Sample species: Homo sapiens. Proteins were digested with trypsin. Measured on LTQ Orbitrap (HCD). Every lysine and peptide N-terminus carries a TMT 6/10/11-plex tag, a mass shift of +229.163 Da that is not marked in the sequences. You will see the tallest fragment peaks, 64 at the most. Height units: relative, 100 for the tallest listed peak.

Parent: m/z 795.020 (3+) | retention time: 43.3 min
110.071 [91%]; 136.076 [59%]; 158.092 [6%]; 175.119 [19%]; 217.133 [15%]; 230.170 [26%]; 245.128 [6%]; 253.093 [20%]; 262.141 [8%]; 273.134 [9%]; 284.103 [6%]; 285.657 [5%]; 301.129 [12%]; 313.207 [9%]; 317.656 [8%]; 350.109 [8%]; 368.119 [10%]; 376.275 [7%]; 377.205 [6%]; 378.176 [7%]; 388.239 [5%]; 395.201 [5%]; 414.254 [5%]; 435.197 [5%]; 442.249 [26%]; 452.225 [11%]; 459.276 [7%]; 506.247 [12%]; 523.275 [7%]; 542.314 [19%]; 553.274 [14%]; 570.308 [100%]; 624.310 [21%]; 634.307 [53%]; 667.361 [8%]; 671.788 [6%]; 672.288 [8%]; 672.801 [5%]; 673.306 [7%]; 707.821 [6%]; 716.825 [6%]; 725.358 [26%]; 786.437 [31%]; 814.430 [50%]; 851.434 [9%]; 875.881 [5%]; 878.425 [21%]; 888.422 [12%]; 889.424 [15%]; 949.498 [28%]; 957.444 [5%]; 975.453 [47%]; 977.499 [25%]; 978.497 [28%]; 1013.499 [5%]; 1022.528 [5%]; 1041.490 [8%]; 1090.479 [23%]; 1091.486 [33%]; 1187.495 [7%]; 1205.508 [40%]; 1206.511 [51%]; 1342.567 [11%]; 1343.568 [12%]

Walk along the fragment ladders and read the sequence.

From precursor m/z 795.020 and charge 3+, the neutral mass comes to 2382.038 Da.

y ladder from the C-terminus, baseline water + proton = 19.018:
y1 175.119: +156.101 = R
y3 395.201: +220.082 = possibly G + Y
y4 452.225: +57.024 = G
y5 553.274: +101.049 = T
y6 624.310: +71.036 = A
y7 725.358: +101.048 = T
y8 888.422: +163.064 = Y
y9 975.453: +87.031 = S
y10 1090.479: +115.026 = D
y11 1205.508: +115.029 = D
y12 1342.567: +137.059 = H
From the last y ion to the whole peptide (MH+): 1040.48 = an unresolved gap

Series: b; read from: N-terminus; start: a proton (1.007):
b1 377.205: +376.198 = M(+15.99) with the terminal +229.16
b2 506.247: +129.042 = E
b3 634.307: +128.060 = Q
b5 878.425: +244.118 = possibly F + P, or L/I + M
b6 1041.490: +163.065 = Y

These singly charged ions give only part of the sequence: M[+15.9949]EQ[244.118]YHDDSYTATG[220.082]R.

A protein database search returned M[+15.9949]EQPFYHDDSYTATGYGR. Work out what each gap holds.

Gap 244.118 -> PF (244.121)
Gap 220.082 -> YG (220.085)
Calculated mass 2382.043 Da; observed 2382.038 Da.

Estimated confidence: 99%
Matched peaks: 110.071 [Imm-H], 136.076 [Imm-Y], 158.092 [y1-NH3], 175.119 [y1], 217.133 [internal PF-CO], 230.170 [whole tag], 245.128 [internal PF], 253.093 [internal HD], 273.134 [internal YH-CO], 301.129 [internal YH], 368.119 [internal HDD], 377.205 [b1], 378.176 [y3-NH3], 395.201 [y3], 435.197 [y4-NH3], 442.249 [b2-CH4SO], 452.225 [y4], 506.247 [b2], 553.274 [y5], 570.308 [b3-CH4SO], 624.310 [y6], 634.307 [b3], 667.361 [b4-CH4SO], 671.788 [y12²⁺], 672.288 [y12²⁺ isotope], 672.801 [y12²⁺ 2nd isotope], 673.306 [y12²⁺ 3rd isotope], 725.358 [y7], 814.430 [b5-CH4SO], 878.425 [b5], 888.422 [y8], 957.444 [y9-H2O], 975.453 [y9], 977.499 [b6-CH4SO], 978.497 [b6-CH4SO isotope], 1013.499 [a6], 1041.490 [b6], 1090.479 [y10], 1187.495 [y11-H2O], 1205.508 [y11], 1206.511 [y11 isotope], 1342.567 [y12], 1343.568 [y12 isotope]